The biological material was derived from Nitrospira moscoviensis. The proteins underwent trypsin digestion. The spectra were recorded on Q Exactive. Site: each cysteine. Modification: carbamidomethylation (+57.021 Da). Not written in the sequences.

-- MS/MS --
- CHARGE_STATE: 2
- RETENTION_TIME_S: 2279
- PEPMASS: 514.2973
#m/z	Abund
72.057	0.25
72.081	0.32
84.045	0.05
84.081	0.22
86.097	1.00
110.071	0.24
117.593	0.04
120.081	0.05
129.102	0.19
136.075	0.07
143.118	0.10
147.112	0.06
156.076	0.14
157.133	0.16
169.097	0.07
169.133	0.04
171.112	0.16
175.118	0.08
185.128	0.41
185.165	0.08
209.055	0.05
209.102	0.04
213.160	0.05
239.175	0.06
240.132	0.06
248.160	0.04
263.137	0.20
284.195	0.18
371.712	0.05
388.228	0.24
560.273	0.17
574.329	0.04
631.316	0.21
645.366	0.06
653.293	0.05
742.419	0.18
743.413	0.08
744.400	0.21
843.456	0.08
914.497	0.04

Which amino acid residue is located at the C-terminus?
Arginine, R.

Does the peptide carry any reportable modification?
No, there is none to report.

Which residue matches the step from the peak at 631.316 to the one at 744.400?
It works out to 113.084, which fits leucine or isoleucine (L/I) (residue mass 113.084).

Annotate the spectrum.
175.118 y1+ +R, 388.228 y4+ +GVG, 560.273 y6+ +GD, 631.316 y7+ +A, 744.400 y8+ +L, 843.456 y9+ +V, 914.497 y10+ +A, 185.128 b2+ +IA, 284.195 b3+ +V, 157.133 a2+, 143.118 int(AV-CO), 171.112 int(AV), 185.165 int(VL-CO), 213.160 int(VL), 72.081 V immonium, 86.097 L/I immonium

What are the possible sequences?
IAVLAGDGVGR (confidence 0.99)

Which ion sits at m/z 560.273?
m/z 560.273 represents y6+, namely the last 6 residues (GDGVGR), charge 1+.

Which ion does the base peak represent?
The ion L/I immonium accounts for m/z 86.097: the immonium ion of leucine or isoleucine.

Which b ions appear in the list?
b2 and b3.